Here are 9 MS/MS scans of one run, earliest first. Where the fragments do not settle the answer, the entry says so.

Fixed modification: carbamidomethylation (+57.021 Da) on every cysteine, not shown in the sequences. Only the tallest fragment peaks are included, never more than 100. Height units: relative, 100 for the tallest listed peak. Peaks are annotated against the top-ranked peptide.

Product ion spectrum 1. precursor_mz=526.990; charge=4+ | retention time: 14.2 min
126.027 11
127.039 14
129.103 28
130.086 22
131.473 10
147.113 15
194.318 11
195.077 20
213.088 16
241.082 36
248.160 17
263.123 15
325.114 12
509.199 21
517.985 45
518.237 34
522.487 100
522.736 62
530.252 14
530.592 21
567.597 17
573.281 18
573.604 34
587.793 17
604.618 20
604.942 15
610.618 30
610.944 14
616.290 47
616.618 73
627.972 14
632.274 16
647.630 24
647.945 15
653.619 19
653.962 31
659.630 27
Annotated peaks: no ion series assigned
Top candidate: no peptide assigned
Measured neutral mass: 2103.931 Da

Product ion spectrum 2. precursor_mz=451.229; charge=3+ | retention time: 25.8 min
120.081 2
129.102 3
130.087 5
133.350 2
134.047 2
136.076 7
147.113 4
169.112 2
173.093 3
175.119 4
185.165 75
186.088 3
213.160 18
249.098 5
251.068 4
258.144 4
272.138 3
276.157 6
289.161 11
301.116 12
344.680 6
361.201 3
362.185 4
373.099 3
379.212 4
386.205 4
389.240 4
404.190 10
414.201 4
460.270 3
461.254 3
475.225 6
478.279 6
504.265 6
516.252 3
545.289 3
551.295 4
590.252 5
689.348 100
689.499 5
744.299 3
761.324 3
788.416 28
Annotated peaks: y1 (175.119) | y2 (289.161) | y3 (404.190) | y4 (475.225) | y5 (590.252) | y7 (761.324) | b3 (379.212) | b4 (478.279) | y2-NH3 (272.138) | y7-NH3 (744.299) | b2-NH3 (249.098) | b3-H2O (361.201) | b3-NH3 (362.185) | b4-H2O (460.270) | b4-NH3 (461.254)
Top candidate: QHLVLGNDADNR
Estimated confidence: 99%
Alternatives: none found
Monoisotopic mass: 1350.6640 Da | Measured neutral mass: 1350.665 Da
Likely co-fragmented peptide: LVGQDIEK [z=2] - y1 (147.113) | b2 (213.160) | y2 (276.157) | y3 (389.240) | y4 (504.265) | y6 (689.348) | y7 (788.416)

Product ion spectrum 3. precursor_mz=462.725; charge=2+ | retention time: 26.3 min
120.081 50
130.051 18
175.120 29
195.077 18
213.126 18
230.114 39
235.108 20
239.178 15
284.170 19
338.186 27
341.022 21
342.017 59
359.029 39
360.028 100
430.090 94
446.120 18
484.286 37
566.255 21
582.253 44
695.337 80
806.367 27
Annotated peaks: y1 (175.120) | y2 (338.186) | y4 (582.253) | y5 (695.337) | b2 (230.114) | y6-NH3 (806.367)
Top candidate: TQLDEYR
Estimated confidence: 85%
Alternatives: another sequence or form, probability 15%
Monoisotopic mass: 923.4349 Da | Measured neutral mass: 923.435 Da

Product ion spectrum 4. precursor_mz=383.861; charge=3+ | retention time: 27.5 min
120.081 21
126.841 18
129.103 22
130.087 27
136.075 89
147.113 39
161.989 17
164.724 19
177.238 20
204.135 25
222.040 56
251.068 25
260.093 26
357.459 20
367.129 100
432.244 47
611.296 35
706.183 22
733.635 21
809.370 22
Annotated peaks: no ion series assigned
Top candidate: no peptide assigned
Measured neutral mass: 1148.561 Da

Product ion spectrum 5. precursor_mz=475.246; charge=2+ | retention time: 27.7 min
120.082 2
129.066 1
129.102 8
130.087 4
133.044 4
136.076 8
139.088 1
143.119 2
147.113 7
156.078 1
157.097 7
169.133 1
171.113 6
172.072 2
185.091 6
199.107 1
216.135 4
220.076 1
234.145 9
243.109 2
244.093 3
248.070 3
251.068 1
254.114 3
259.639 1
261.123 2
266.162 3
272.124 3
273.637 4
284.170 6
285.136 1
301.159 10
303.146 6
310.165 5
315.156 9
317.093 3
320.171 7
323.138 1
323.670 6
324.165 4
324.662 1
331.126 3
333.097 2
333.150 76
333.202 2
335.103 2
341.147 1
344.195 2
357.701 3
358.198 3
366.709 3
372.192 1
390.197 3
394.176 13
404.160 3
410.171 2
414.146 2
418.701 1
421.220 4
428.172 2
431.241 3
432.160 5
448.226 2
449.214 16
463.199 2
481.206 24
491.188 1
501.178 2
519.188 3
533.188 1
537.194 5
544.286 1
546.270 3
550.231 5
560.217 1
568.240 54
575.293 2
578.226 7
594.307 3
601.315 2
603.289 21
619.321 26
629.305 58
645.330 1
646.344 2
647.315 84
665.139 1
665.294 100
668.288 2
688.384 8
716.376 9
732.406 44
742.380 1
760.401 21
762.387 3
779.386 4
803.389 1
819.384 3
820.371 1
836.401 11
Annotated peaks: y1 (147.113) | y2 (284.170) | y3 (431.241) | y4 (594.307) | y6 (779.386) | y6 2+ (390.197) | y7 (836.401) | y7 2+ (418.701) | b2 (171.113) | b7 (803.389) | y1-H2O (129.102) | y1-NH3 (130.087) | y2-H2O (266.162) | y5-NH3 2+ (324.662) | y7-NH3 (819.384) | a2 (143.119) | F immonium (120.082) | Y immonium (136.076)
Top candidate: LGNAYFHK
Estimated confidence: 85%
Alternatives: another sequence or form, probability 15%
Monoisotopic mass: 948.4818 Da | Measured neutral mass: 948.477 Da
Likely co-fragmented peptide: YREPTIPSSCSK [z=3] - y2 (234.145) | b2 (320.171) | y3 (394.176) | b3 (449.214) | y4 (481.206) | b4 (546.270) | y5 (568.240) | b5 (647.315) | y6 (665.294) | b6 (760.401)

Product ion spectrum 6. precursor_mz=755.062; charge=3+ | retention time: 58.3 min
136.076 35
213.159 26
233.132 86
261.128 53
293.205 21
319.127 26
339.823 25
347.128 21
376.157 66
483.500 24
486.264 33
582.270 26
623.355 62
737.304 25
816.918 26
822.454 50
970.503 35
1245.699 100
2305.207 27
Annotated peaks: y8 (822.454) | y12 (1245.699) | y12 2+ (623.355) | b2 (261.128) | b3 (376.157) | a2 (233.132)
Top candidate: M(ox)LDLAANATTPVQVAAHDAPIK
Estimated confidence: 60%
Alternatives: another sequence or form, probability 40%
Measured neutral mass: 2262.164 Da

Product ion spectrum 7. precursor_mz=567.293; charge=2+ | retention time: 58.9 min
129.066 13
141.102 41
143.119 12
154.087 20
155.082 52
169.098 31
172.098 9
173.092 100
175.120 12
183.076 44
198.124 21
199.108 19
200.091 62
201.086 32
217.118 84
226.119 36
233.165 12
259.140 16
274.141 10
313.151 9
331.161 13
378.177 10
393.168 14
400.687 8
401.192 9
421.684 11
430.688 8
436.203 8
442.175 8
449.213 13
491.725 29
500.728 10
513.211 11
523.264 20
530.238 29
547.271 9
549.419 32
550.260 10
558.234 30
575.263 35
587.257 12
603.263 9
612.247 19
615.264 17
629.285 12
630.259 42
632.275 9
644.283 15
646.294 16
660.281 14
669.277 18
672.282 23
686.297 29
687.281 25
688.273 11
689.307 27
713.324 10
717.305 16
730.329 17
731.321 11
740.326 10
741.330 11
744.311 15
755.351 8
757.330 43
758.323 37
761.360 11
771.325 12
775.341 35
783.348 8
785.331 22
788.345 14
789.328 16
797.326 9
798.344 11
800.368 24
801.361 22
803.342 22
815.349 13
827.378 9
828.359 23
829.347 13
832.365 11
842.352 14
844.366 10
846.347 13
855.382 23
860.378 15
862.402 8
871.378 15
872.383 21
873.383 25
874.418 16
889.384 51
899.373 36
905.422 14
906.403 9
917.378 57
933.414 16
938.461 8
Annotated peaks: no ion series assigned
Top candidate: unknown
Measured neutral mass: 1132.571 Da

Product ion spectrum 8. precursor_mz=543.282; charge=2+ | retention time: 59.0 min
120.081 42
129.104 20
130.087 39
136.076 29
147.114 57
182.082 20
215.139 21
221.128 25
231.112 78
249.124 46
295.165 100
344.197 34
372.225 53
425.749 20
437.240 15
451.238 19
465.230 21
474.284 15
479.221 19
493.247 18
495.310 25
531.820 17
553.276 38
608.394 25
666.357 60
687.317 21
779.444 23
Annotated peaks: no ion series assigned
Top candidate: not identified
Measured neutral mass: 1084.549 Da

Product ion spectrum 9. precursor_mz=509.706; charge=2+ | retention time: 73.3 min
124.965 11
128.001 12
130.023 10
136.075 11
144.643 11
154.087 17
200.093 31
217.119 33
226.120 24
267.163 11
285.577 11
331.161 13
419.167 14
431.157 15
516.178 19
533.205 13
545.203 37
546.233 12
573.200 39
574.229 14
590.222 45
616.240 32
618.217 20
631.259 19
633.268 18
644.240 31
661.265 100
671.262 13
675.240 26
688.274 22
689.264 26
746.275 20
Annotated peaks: no ion series assigned
Top candidate: not identified
Measured neutral mass: 1017.397 Da

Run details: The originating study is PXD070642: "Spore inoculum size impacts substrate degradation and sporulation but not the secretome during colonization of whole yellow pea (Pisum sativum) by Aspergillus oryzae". Species listed for the study: Lathyrus oleraceus and Aspergillus oryzae RIB40. The study asks how spore inoculum size affects solid-state fermentation of whole yellow pea by Aspergillus oryzae, grown for 7 days. Aqueous extracts of colonized peas from different inoculum sizes were compared by secretome proteomics, alongside enzyme assays, colonization, biomass loss and sporulation. Conditions of this sample: material: aqueous extract of colonized pea; time: 7 days; medium: whole yellow pea (solid-state fermentation). For digestion, trypsin was used. Spectrometer: Orbitrap Exploris 480.